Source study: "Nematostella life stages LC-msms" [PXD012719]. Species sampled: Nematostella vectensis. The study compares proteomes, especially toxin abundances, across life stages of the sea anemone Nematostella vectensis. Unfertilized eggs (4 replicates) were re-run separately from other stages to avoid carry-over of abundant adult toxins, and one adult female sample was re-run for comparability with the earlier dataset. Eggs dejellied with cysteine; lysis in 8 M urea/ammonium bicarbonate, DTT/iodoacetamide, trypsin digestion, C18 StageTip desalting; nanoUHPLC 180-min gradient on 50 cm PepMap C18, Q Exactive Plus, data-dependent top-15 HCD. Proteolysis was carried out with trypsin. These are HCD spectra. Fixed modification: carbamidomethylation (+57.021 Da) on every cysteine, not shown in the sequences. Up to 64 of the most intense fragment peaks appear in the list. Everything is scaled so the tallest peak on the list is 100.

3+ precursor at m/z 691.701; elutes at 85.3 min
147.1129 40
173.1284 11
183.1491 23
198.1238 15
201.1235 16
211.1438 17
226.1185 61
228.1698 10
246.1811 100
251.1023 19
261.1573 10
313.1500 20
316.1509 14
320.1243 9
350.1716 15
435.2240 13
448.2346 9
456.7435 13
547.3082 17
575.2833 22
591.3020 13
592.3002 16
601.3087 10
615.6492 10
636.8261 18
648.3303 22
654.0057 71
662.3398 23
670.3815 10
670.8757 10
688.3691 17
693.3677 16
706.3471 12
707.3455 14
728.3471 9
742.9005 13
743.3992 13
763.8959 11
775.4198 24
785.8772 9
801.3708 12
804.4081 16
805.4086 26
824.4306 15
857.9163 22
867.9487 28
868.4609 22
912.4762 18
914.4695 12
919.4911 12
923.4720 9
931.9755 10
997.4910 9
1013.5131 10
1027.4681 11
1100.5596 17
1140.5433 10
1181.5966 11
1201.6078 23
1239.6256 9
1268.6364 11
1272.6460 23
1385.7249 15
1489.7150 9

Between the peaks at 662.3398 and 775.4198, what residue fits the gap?
The match is leucine or isoleucine (L/I): gap 113.0800, residue mass 113.0841.

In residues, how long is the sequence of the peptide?
The peptide has 19 residues.

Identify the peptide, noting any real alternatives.
IPQSYVIATSTHIDVSDVK - 99%

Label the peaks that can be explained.
y2 at 246.1811, y18^3+ at 654.0057, internal PQ at 226.1185, y1 at 147.1129, y16^2+ at 867.9487, y7 at 775.4198, y12 at 1272.6460, y11 at 1201.6078, a2 at 183.1491, y6 at 662.3398, internal PQSYV at 575.2833, internal PQS at 313.1500, internal SY at 251.1023, y8 at 912.4762, y12^2+ at 636.8261, y5 at 547.3082, b2 at 211.1438, b6 at 688.3691, y10 at 1100.5596, y13^2+ at 693.3677, y11-18^2+ at 592.3002, internal SYV at 350.1716, y15^2+ at 824.4306, internal PQ-28 at 198.1238, y13 at 1385.7249, y14^2+ 13C at 743.3992, y8^2+ at 456.7435, y14^2+ at 742.9005, b17^2+ at 914.4695, b14^2+ at 763.8959, y11^2+ at 601.3087, y2-18 at 228.1698, y17^2+ at 931.9755, y4 at 448.2346, y17-17^2+ at 923.4720